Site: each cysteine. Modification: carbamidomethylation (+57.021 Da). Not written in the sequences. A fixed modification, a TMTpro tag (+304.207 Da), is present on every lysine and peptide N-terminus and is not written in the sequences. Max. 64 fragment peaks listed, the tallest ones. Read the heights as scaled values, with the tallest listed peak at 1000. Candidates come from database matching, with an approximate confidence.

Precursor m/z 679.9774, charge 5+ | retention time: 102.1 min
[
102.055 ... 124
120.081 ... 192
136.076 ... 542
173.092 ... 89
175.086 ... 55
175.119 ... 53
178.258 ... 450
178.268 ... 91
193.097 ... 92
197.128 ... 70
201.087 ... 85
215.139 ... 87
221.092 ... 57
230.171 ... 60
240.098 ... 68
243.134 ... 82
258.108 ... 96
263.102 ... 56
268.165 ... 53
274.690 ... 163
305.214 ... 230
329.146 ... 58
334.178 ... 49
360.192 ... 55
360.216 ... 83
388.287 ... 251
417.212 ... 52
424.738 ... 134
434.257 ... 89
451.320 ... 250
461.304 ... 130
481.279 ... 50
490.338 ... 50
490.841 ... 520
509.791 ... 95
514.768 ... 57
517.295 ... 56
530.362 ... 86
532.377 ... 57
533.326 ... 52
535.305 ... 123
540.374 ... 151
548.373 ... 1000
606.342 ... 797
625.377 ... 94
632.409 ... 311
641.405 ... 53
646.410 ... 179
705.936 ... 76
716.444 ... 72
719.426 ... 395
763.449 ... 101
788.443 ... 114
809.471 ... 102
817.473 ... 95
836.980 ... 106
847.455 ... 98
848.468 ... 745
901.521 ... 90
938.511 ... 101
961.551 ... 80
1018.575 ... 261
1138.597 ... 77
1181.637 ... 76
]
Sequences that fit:
- ETAIELGYLTAEQFDEW(ox)VKPK, 75%
Measured neutral mass: 3394.851 Da
Fragment assignments:
ion	m/z
y(1)	451.32
y(2)	548.37
y(2)²⁺	274.69
y(3)²⁺	490.84
y(4)²⁺	540.37
y(6)²⁺	705.94
y(7)²⁺	763.45
y(8)²⁺	836.98
b(1)	434.26
b(2)	535.31
b(3)	606.34
b(4)	719.43
b(5)	848.47
b(6)	961.55
b(7)	1018.58
b(8)	1181.64
y(2)-H2O	530.36
b(2)-H2O	517.30
internal TA	173.09
internal GY-CO	193.10
internal LT-H2O	197.13
internal AE	201.09
internal LT	215.14
internal GY	221.09
internal EQ-H2O	240.10
internal IE	243.13
internal EQ	258.11
internal FD	263.10
internal AEQ	329.15
internal LGY	334.18
internal VK	532.38
immonium E	102.06
immonium F	120.08
immonium Y	136.08
cleaved tag	305.21

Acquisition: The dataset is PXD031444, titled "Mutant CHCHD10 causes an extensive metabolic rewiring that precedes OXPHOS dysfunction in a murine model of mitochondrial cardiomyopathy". Taxon: Mus musculus. Sample details: material: heart. The peptides result from digestion with trypsin. Fragmentation by HCD; spectra measured on Orbitrap Fusion Lumos.